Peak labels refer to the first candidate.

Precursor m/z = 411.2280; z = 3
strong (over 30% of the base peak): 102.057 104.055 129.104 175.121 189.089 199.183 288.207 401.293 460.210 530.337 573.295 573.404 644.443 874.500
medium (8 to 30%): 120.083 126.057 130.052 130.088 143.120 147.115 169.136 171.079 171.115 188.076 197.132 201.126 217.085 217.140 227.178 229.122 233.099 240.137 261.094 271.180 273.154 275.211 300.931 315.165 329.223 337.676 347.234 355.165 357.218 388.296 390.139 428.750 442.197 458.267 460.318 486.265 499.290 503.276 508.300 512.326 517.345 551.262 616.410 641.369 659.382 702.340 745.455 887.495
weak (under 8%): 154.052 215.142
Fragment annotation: 175.12 (y1 +R) | 288.21 (y2 +I) | 401.29 (y3 +I) | 530.34 (y4 +E) | 659.38 (y5 +E) | 887.50 (y7 +DL) | 508.30 (y8^2 +K) | 217.09 (b2 +SE) | 460.21 (b4 +KD) | 573.30 (b5 +L) | 702.34 (b6 +E) | 271.18 (y2-NH3) | 512.33 (y4-H2O) | 641.37 (y5-H2O) | 499.29 (y8-H2O^2) | 442.20 (b4-H2O) | 189.09 (a2) | 357.22 (int KDL) | 486.27 (int EKDL) | 102.06 (imm. E)
Ranking:
1) SEKDLEEIIR	secure, 99%
Formula: C52H90N14O20; Calculated mass: 1230.6456 Da; Precursor mass error: +13.4 ppm; Intensity explained: 44%; Bonds covered: 8 of 9; Source protein: DNA polymerase III PolC-type (polC, A0AAW9JNV0); Position in protein: 717-726; Measured neutral mass: 1230.662 Da; Order taken from the database: S1-E2
Another precursor seems to contribute: LIMEEVELKK, 3+, precursor 411.24. Ions: 147.12 (y1) | 227.18 (b2) | 275.21 (y2) | 388.30 (y3) | 517.35 (y4) | 616.41 (y5) | 745.46 (y6) | 874.50 (y7)

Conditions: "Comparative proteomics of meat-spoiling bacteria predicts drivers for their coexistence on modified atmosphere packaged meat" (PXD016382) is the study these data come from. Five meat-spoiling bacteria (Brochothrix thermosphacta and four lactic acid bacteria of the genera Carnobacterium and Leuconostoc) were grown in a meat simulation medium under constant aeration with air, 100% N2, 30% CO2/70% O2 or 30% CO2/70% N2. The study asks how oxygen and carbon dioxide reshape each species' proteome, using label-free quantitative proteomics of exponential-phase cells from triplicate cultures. The sample: material: bacterial cells; medium: meat simulation medium; time: exponential growth phase. Digestion enzyme: trypsin. Instrument = Q Exactive HF-X; fragmentation = HCD.